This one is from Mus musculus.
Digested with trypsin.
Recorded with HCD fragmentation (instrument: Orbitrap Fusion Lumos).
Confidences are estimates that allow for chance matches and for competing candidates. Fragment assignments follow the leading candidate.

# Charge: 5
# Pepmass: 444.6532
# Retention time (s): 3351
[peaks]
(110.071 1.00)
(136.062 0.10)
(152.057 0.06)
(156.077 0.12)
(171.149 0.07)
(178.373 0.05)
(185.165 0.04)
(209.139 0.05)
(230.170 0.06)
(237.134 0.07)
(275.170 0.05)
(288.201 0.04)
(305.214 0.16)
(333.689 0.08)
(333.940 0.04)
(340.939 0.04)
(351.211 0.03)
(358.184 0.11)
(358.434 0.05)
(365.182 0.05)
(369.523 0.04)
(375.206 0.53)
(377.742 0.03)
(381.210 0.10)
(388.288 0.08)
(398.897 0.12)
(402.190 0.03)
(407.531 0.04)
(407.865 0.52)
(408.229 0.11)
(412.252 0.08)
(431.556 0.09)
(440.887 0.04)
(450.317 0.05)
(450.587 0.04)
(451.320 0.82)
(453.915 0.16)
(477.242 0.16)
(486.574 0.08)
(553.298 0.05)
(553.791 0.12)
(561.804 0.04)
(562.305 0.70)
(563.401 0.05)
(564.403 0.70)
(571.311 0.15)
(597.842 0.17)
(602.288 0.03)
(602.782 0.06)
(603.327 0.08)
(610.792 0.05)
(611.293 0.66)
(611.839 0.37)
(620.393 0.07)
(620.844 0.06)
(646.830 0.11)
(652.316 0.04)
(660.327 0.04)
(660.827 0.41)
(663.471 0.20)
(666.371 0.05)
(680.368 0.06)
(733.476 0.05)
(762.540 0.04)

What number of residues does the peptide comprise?
Peptide length = 13 residues.

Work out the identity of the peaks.
y1 at 451.320 | y2 at 564.403 | y3 at 663.471 | y4 at 762.540 | b3^2 at 377.742 | b6^3 at 369.523 | b7^2 at 611.293 | b7^3 at 407.865 | b8^2 at 660.827 | b8^3 at 440.887 | b9^3 at 486.574 | b4-H3PO4^2 at 412.252 | b7-H3PO4^2 at 562.305 | b7-H2O^2 at 602.288 | b7-NH3^2 at 602.782 | b8-H3PO4^2 at 611.839 | b8-NH3^2 at 652.316 | b9-H3PO4^2 at 680.368 | VH-CO internal at 209.139 | VH internal at 237.134 | imm H at 110.071 | intact tag at 305.214

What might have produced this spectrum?
[TMTpro]-RRHS[Phospho]GQDVHVVLK[TMTpro] (0.99)

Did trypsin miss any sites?
missed=2; after R1 and R2.

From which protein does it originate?
NSFL1 cofactor p47 (Nsfl1c, Q9CZ44), residues 173 to 185.

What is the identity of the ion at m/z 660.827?
What appears at m/z 660.827 is b8^2, namely the first 8 residues (RRHSGQDV), charge 2+.

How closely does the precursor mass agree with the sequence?
The m/z calculates to 444.6542, so the error is -2.2 ppm.